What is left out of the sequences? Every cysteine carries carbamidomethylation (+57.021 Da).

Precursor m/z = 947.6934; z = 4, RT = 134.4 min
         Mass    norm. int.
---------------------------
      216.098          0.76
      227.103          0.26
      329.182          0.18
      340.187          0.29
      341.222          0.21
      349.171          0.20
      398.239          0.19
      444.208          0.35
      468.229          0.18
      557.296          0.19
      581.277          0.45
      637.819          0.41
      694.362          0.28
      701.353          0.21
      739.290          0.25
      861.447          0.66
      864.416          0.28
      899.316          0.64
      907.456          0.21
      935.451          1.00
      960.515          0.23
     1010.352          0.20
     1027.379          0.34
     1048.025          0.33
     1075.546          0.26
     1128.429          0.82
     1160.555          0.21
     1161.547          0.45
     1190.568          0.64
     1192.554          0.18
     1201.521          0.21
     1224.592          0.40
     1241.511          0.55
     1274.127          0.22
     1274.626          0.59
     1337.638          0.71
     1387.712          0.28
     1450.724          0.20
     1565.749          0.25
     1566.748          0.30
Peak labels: y3 (349.171) | y6 (739.290) | y7 (899.316) | y8 (1027.379) | y9 (1128.429) | y10 (1241.511) | b5 (701.353) | b6 (864.416) | b7 (935.451) | b7^2+ (468.229) | b9 (1161.547) | b9^2+ (581.277) | b10 (1274.626) | b10^2+ (637.819) | b11 (1387.712) | b11^2+ (694.362) | b19^2+ (1224.592) | b20^2+ (1274.127) | y8-NH3 (1010.352) | a7 (907.456) | int PE (227.103) | int AEK (329.182) | int PEL (340.187)
Match: RHPYFYAPELLYYAEKYNEVLTQCCTESDK, 0.90
Modifications: only the fixed ones
Theoretical neutral mass: 3786.7334 Da
Error: +2.9 ppm
Intensity explained: 60%
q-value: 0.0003
Protein match: Albumin (Alb, P02770)
Species: Rattus norvegicus
Observed mass: 3786.744 Da

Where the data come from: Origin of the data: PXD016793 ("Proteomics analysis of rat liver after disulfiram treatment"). Sample: Rattus norvegicus. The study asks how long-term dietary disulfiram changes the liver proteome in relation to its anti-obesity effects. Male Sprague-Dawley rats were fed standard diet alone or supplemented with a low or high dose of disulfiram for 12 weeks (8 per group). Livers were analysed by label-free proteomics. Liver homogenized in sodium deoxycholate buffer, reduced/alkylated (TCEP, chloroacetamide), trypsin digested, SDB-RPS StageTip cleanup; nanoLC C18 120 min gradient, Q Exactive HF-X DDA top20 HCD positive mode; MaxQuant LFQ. Sample details: strain: Sprague-Dawley; material: liver; treatment: none (standard diet alone); dose: 0 mg/kg body weight; medium: standard diet; time: 12 weeks. The protease here was trypsin. How were the ions fragmented? By HCD.